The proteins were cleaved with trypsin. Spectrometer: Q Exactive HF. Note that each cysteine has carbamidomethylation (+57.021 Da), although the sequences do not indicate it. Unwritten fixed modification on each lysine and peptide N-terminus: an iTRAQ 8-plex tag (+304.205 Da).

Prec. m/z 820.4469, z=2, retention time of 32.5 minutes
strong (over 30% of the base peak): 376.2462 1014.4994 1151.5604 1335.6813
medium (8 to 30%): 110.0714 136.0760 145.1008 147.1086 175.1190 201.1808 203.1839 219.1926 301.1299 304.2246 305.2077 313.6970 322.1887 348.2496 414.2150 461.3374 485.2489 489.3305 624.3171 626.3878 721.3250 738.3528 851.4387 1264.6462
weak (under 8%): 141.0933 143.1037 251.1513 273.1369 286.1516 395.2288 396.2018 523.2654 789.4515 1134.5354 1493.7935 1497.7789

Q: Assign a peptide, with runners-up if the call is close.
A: AIHYLNTGYQR [very strong]

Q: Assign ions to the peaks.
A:
  110.0714 immonium H
  136.0760 immonium Y
  175.1190 y1
  251.1513 int. IH
  273.1369 int. HY-CO
  286.1516 y2-NH3
  301.1299 int. HY
  348.2496 a1
  376.2462 b1
  414.2150 int. IHY
  461.3374 a2
  489.3305 b2
  523.2654 y4
  624.3171 y5
  626.3878 b3
  721.3250 y6-NH3
  738.3528 y6
  789.4515 b4
  851.4387 y7
  1014.4994 y8
  1134.5354 y9-NH3
  1151.5604 y9
  1264.6462 y10